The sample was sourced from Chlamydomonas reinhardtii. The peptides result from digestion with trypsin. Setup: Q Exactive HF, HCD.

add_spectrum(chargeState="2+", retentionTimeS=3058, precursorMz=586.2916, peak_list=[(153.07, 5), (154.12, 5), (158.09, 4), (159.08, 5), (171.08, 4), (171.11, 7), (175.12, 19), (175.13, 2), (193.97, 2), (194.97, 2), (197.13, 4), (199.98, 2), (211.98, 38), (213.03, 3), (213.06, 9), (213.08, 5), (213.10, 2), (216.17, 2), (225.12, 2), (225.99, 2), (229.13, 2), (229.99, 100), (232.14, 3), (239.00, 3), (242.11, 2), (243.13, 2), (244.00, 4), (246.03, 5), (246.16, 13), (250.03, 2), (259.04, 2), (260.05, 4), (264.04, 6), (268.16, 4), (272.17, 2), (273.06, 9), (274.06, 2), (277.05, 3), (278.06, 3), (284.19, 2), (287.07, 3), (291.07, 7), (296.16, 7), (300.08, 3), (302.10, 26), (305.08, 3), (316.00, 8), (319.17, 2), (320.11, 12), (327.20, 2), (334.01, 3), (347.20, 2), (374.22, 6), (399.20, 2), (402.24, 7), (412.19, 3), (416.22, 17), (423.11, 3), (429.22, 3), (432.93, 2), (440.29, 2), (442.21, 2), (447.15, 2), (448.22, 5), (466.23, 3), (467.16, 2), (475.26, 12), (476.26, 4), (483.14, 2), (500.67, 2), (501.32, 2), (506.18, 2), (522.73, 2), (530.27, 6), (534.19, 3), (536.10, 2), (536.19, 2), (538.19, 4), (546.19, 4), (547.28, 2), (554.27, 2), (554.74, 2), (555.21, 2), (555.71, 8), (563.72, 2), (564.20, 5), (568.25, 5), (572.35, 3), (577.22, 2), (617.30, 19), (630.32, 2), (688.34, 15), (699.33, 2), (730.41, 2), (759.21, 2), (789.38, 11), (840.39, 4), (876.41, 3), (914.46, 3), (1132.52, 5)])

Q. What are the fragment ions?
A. 158.09 [y1-NH3], 175.12 [y1], 197.13 [a2], 225.12 [b2], 232.14 [y2], 242.11 [int PSG], 268.16 [a3], 296.16 [b3], 319.17 [y3], 399.20 [y4-NH3], 416.22 [y4], 466.23 [b5-H2O], 530.27 [y5], 617.30 [y6], 688.34 [y7], 789.38 [y8], 876.41 [y9]

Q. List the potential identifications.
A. (-17.03)-QLASTASNPSGR - confident

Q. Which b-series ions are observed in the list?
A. b2 and b3.

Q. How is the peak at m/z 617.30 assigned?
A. For m/z 617.30, the assignment is y6: the last 6 residues (SNPSGR), charge 1+.

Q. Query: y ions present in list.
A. y1, y2, y3, y4, y5, y6, y7, y8 and y9.

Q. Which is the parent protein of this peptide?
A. CHY-type domain-containing protein (CHLRE_15g641750v5, A0A2K3CWW3), residues 646 to 657.